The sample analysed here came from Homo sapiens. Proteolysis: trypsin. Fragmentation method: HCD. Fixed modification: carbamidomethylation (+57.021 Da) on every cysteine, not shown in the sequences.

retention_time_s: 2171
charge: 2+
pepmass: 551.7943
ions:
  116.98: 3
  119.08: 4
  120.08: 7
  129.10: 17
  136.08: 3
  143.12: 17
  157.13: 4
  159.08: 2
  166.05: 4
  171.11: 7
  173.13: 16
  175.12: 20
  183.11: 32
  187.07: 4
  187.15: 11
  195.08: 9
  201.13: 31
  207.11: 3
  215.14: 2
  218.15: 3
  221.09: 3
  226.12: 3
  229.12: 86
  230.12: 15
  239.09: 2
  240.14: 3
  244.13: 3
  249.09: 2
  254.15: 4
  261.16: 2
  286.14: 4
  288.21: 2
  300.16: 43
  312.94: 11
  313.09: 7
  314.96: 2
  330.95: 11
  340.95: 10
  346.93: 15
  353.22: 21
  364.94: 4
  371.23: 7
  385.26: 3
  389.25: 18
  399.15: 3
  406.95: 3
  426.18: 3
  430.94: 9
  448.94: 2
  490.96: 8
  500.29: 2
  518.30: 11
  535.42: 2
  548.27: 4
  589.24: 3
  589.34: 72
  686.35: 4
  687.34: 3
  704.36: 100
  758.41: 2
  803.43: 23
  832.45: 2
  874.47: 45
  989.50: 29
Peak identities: 175.12 y1, 288.21 y2, 389.25 y3, 518.30 y4, 589.34 y5, 704.36 y6, 803.43 y7, 874.47 y8, 989.50 y9, 229.12 b2, 300.16 b3, 686.35 y6-H2O, 687.34 y6-NH3, 201.13 a2, 143.12 internal AV-CO, 159.08 internal DA-CO, 171.11 internal AV, 187.07 internal DA, 187.15 internal TI-CO, 215.14 internal TI, 286.14 internal DAV
Interpretation: IDAVN(+0.98)AETIR
How sure: 99%
Mods: deamidation on N5
Chemical formula: C46H79N13O18
Monoisotopic mass: 1101.5666 Da
Species: Homo sapiens
Residues whose order the peaks leave open: none